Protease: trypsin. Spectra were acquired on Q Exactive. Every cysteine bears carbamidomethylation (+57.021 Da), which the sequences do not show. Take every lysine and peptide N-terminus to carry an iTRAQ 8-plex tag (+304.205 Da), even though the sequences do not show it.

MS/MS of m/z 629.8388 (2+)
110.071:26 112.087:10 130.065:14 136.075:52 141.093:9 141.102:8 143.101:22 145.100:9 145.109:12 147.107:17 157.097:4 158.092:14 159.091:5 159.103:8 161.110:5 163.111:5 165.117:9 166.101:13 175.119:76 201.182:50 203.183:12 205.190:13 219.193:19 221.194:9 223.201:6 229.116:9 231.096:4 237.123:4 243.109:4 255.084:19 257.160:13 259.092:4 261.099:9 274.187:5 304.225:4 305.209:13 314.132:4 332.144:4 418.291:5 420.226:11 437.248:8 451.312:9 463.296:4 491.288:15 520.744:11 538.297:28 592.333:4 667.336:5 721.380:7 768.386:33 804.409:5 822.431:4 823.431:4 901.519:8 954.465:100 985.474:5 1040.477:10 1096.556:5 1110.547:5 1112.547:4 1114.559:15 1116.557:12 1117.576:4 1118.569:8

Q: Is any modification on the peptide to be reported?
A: No, there is none to report.

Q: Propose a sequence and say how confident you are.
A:
1. WTETYVR, probability 0.99

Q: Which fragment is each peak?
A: y1 +R = 175.119, y2 +V = 274.187, y3 +Y = 437.248, y4 +T = 538.297, y5 +E = 667.336, y6 +T = 768.386, b1 +W = 491.288, b2 +T = 592.333, b3 +E = 721.380, b4 +T = 822.431, y1-NH3 = 158.092, y2-NH3 = 257.160, y3-NH3 = 420.226, b4-H2O = 804.409, a1 = 463.296, int TET-H2O = 314.132, int TET = 332.144, imm R-NH3 = 112.087, imm Y = 136.075, imm W = 159.091